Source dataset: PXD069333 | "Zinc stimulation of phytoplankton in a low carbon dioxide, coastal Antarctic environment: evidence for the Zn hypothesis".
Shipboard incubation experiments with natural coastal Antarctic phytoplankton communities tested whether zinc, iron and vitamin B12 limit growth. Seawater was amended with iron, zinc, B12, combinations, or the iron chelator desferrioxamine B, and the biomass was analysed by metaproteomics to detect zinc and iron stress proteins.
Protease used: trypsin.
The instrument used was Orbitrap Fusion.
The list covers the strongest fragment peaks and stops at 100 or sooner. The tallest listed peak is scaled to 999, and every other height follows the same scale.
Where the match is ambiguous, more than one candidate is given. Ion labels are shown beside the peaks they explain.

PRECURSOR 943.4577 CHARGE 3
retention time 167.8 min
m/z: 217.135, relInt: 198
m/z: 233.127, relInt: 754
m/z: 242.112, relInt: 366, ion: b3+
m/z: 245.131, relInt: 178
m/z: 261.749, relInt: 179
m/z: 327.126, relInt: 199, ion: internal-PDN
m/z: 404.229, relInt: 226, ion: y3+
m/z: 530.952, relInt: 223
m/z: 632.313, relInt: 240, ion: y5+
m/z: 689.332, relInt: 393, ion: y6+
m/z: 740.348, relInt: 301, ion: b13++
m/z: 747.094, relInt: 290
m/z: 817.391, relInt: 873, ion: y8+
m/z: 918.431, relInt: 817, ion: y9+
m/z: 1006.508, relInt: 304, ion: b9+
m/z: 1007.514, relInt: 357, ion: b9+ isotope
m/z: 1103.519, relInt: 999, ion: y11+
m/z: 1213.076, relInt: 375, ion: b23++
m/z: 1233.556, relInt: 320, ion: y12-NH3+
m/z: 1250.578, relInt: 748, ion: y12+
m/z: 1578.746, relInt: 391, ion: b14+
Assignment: SGPYGQIFRPDNFVFGQTGAGNNWAK
P(correct): 0.90
Formula: C129H182N36O37; Calculated mass: 2827.3467 Da; Residues whose order the peaks leave open: S1-P3, Y4-R9, P10-F13, G16-Q17, G19-A20, W24-K26